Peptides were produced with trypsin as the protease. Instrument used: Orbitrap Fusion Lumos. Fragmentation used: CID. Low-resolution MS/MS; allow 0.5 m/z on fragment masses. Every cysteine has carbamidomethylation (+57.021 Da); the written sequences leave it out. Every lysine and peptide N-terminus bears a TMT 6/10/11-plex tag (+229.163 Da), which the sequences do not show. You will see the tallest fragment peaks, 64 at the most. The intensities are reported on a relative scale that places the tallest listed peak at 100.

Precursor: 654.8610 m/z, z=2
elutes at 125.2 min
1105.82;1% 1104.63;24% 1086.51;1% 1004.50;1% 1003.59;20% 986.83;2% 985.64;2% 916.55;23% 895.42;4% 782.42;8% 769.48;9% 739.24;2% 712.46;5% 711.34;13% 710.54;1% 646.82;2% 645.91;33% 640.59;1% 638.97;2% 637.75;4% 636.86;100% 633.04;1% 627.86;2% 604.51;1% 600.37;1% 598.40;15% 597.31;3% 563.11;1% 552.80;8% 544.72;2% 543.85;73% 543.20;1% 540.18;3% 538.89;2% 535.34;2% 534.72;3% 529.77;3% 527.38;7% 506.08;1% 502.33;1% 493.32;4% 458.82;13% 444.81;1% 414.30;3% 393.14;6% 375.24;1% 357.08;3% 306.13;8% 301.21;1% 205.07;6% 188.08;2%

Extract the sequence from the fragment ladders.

The precursor has m/z 654.8610 and charge 2+, which gives a neutral mass of 1307.707 Da.

y ions read from the C-terminal end; the starting point is water plus a proton (19.018):
y1 205.07: +186.05 = W
y2 306.13: +101.06 = T
y3 393.14: +87.01 = S
y4 540.18: +147.04 = F
y5 597.31: +57.13 = G
y? 711.34: +114.03 = tentatively N, or G + G
y? 782.42: +71.08 = A
y? 895.42: +113.00 = L/I
What remains between the final y ion and the whole peptide (MH+)? 413.29 = tentatively A + L/I, or P + S, after taking off the terminal +229.16, order unknown

From a start of one proton (1.007), the b ions read from the N-terminal end:
b2 414.30: +413.29 = tentatively A + L/I, or P + S, after taking off the terminal +229.16, order unknown
b3 527.38: +113.08 = L/I
b4 598.40: +71.02 = A
b? 712.46: +114.06 = tentatively N, or G + G
b? 769.48: +57.02 = G
b? 916.55: +147.07 = F
b? 1003.59: +87.04 = S
b? 1104.63: +101.04 = T
From the last b ion up to MH+ less water: 186.07 = W

Together the steps give (413.29 Da)LA(114.06 Da)GFSTW, with each open stretch written as its mass. Leu and Ile weigh the same, so both are written L.

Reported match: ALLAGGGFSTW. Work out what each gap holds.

[TMT6plex]-AL weighs 413.284, for the gap of 413.29.
GG weighs 114.043, for the gap of 114.06.
Peptide mass: 1307.708 Da (calculated).

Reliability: very high, 99%
Assignments: 645.91 prec-H2O(2+) | 1104.63 b10 | 916.55 b8 | 1003.59 b9 | 598.40 b4 | 711.34 y7 | 769.48 b7 | 782.42 y8 | 306.13 y2 | 527.38 b3 | 205.07 y1 | 393.14 y3 | 712.46 b6 | 895.42 y9 | 597.31 y5 | 414.30 b2 | 540.18 y4 | 985.64 b9-H2O | 986.83 b9-H2O+i | 1105.82 b10+i | 1004.50 b9+i